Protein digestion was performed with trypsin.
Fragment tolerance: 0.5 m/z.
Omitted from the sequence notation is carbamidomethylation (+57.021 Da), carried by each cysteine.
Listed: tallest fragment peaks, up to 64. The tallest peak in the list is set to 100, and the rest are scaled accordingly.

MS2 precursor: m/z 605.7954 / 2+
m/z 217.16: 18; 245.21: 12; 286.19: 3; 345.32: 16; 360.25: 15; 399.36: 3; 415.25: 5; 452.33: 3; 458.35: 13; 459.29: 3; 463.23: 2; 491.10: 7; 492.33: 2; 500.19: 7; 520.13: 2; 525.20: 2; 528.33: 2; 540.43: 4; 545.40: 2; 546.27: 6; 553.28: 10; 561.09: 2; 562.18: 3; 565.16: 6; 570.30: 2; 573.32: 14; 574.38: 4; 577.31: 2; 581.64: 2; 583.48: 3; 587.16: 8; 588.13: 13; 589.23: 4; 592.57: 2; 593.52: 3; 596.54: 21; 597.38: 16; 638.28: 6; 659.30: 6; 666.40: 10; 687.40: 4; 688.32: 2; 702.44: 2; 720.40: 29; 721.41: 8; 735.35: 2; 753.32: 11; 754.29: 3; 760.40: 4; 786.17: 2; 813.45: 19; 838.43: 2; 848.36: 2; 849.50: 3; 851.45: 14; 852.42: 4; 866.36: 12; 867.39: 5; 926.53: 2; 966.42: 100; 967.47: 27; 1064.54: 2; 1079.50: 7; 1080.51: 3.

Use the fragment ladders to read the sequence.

Precursor (2+) at m/z 605.7954: neutral mass 1209.576 Da.

y series, read from the C-terminus, beginning at water plus a proton (19.018):
y? 345.32: +326.30 = perhaps Y + Y
y? 458.35: +113.03 = L/I
y? 573.32: +114.97 = D
y? 720.40: +147.08 = F
y? 851.45: +131.05 = M
y? 966.42: +114.97 = D
y? 1079.50: +113.08 = L/I
Delta (MH+ - last y): 131.08 = M

b series, N-terminal end first, starting from the mass of a proton (1.007):
b2 245.21: +244.20 = a gap that may be D + E, or F + P, or L/I + M, or M(+15.99) + P (this step gives no order)
b3 360.25: +115.04 = D
b4 491.10: +130.85 = M
b5 638.28: +147.18 = F
b6 753.32: +115.04 = D
b7 866.36: +113.04 = L/I
b9 1064.54: +198.18 = a gap that may be P + T, or V + V (this step gives no order)
Subtract the last b ion from the whole peptide (MH+, less water): 128.03 = K/Q

Sequence with mass gaps: MLDMFDL(198.18 Da)(K/Q). L stands for leucine or isoleucine, which have the same mass.

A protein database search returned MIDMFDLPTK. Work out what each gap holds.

198.18 Da is PT, whose residues add up to 198.100.
Calculated mass 1209.577 Da; observed 1209.576 Da.

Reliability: 99%
Peak identities: a2 = 217.16; b2 = 245.21; y3 = 345.32; b3 = 360.25; y4 = 458.35; y4 M+1 = 459.29; a4 = 463.23; b4 = 491.10; y9++ = 540.43; y5 = 573.32; y5 M+1 = 574.38; b5 = 638.28; y6-H2O = 702.44; y6 = 720.40; y6 M+1 = 721.41; b6-H2O = 735.35; b6 = 753.32; b6 M+1 = 754.29; b7-H2O = 848.36; y7 = 851.45; y7 M+1 = 852.42; b7 = 866.36; b7 M+1 = 867.39; y8 = 966.42; y8 M+1 = 967.47; b9 = 1064.54; y9 = 1079.50; y9 M+1 = 1080.51